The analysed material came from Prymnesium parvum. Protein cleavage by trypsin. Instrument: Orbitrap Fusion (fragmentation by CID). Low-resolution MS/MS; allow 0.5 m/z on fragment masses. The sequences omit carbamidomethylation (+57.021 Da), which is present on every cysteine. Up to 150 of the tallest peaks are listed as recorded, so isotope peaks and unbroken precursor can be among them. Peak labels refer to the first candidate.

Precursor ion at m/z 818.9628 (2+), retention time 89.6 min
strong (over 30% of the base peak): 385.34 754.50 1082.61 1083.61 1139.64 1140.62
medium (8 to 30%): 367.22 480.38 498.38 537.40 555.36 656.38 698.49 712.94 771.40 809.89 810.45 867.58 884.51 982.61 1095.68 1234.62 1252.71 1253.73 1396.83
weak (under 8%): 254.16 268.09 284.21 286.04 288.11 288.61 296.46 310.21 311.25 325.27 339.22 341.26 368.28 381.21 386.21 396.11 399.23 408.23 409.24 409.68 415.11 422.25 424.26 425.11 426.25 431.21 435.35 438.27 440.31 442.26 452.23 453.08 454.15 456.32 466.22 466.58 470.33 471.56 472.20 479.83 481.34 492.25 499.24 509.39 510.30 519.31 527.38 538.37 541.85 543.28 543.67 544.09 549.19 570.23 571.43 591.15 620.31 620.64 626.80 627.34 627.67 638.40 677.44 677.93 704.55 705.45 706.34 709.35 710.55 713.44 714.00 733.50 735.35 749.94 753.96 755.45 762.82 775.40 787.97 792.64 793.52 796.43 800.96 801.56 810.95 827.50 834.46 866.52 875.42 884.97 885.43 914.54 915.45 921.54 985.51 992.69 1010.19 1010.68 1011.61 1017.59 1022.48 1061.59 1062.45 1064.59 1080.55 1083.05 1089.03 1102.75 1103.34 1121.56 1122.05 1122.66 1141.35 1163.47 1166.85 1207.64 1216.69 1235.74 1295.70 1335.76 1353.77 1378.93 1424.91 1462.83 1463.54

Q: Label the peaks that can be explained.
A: 627.34: y5, 698.49: y6, 827.50: y7, 914.54: y8, 1082.61: y10, 541.85: y10++, 1139.64: y11, 677.44: y13++, 712.94: y14++, 555.36: b6, 1064.59: y10-H2O, 1335.76: y13-H2O, 367.22: b4-H2O, 537.40: b6-H2O, 705.45: b8-H2O, 792.64: b9-H2O, 470.33: a5, 527.38: a6, 982.61: a11, 385.34: y3 or b4, 480.38: b5-H2O or y4-H2O, 498.38: y4 or b5, 1234.62: b13-H2O or y12-H2O, 1252.71: y12 or b13, 809.89: prec-H2O++, 915.45: y8 iso1, 1140.62: y11 iso1

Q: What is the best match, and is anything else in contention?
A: LVATIGPASEAELPLR, 99%